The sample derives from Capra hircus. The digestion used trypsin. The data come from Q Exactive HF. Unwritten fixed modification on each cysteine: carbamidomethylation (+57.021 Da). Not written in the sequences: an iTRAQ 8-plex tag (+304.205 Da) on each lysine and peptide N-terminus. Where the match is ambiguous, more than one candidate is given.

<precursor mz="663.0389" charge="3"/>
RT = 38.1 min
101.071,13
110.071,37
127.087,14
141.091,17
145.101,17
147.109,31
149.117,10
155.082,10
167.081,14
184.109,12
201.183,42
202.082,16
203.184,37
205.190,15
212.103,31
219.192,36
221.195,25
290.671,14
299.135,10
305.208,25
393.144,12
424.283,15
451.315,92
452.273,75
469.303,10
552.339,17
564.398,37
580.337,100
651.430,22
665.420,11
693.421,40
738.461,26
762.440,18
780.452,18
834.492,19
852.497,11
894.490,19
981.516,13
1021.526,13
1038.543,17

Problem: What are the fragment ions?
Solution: 451.315 [y1+ +K]; 564.398 [y2+ +L]; 651.430 [y3+ +S]; 738.461 [y4+ +S]; 852.497 [y5+ +N]; 452.273 [b1+ +F]; 580.337 [b2+ +Q]; 693.421 [b3+ +L]; 780.452 [b4+ +S]; 894.490 [b5+ +N]; 981.516 [b6+ +S]; 1038.543 [b7+ +G]; 834.492 [y5-H2O+]; 762.440 [b4-H2O+]; 1021.526 [b7-NH3+]; 424.283 [a1+]; 552.339 [a2+]; 665.420 [a3+]; 127.087 [GP-CO internal]; 155.082 [GP internal]; 184.109 [PN-CO internal]; 202.082 [SN internal]; 212.103 [PN internal]; 299.135 [PNS internal]; 101.071 [immonium Q]; 305.208 [tag ion]

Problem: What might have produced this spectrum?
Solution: FQLSNSGPNSSLK (99%)

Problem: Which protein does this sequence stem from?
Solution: Extended synaptotagmin 2 (A0A8C2P7N6), residues 580 to 592; number of other genes with the same peptide: 2.